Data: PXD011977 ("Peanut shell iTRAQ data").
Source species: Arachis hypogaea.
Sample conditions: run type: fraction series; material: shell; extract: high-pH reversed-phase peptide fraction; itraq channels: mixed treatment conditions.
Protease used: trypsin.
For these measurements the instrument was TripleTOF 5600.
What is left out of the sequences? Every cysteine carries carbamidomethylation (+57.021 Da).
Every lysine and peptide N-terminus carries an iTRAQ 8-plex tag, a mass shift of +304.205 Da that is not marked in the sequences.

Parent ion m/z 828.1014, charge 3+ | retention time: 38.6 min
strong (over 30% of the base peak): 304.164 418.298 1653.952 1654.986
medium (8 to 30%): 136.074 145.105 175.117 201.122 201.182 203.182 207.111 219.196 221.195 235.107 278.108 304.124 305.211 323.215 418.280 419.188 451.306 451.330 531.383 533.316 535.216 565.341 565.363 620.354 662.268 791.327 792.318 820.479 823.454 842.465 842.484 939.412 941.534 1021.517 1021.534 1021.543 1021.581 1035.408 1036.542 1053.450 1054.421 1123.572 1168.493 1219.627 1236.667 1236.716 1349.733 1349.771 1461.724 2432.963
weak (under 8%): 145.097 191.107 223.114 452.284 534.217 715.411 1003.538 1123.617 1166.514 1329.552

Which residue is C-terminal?
Lysine, i.e. K.

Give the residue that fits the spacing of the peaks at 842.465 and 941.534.
The observed gap, 99.069, agrees with the residue mass of valine (V), 99.068.

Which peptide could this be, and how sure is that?
LFYNVYDLEPTEENK, high

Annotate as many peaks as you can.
{"y4": 823.454, "y6": 1021.543, "b1": 418.298, "b2": 565.363, "b4": 842.465, "b5": 941.534, "b7": 1219.627, "y6-18": 1003.538, "imm Y": 136.074, "tag ion": 305.211}

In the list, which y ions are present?
y4 and y6.

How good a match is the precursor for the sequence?
With a calculated m/z of 828.1036, the error comes to -2.6 ppm.

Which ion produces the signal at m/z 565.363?
Peak m/z 565.363 -> b2: the first 2 residues (LF), charge 1+.

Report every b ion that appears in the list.
b1, b2, b4, b5 and b7.